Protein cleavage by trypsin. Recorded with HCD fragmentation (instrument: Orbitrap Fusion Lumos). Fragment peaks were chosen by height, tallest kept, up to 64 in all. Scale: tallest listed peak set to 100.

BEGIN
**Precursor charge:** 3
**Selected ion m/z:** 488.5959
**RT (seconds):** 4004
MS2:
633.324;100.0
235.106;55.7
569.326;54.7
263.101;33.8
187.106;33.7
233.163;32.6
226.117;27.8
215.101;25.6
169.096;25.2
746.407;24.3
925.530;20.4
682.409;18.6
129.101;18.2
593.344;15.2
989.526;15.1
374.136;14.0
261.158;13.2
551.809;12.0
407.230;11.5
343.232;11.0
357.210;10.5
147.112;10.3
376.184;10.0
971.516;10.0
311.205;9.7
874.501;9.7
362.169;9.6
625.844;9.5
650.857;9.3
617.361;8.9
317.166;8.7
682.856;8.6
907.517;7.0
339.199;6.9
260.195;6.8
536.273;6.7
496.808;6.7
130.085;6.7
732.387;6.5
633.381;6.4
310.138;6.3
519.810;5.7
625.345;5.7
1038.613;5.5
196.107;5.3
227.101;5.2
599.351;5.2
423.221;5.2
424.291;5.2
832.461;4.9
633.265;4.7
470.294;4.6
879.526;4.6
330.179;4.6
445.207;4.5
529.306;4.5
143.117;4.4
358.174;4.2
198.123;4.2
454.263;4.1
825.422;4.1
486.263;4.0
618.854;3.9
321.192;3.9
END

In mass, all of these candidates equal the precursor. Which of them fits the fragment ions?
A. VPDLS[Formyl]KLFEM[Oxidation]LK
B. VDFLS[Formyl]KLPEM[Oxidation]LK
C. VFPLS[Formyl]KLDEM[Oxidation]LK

Option B: VDFLS[Formyl]KLPEM[Oxidation]LK.

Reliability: good
Ion assignments: [(129.101, "y1-H2O"), (130.085, "y1-NH3"), (147.112, "y1"), (187.106, "a2"), (215.101, "b2"), (260.195, "y2"), (317.166, "y5++"), (339.199, "internal LS[Formyl]K-H2O"), (343.232, "y3-CH4SO"), (357.210, "internal LS[Formyl]K"), (362.169, "b3"), (374.136, "internal PEM[Oxidation]"), (376.184, "internal DFL"), (407.230, "y3"), (454.263, "internal S[Formyl]KLP"), (470.294, "internal LS[Formyl]KL"), (486.263, "y8-H2O++"), (519.810, "y9-CH4SO++"), (536.273, "y4"), (551.809, "y9++"), (569.326, "y5-CH4SO"), (593.344, "y10-CH4SO++"), (625.345, "y10++"), (633.324, "y5"), (650.857, "y11-CH4SO++"), (682.409, "y6-CH4SO"), (682.856, "y11++"), (732.387, "precursor++"), (746.407, "y6"), (874.501, "y7"), (925.530, "y8-CH4SO"), (971.516, "y8-H2O"), (989.526, "y8"), (1038.613, "y9-CH4SO")]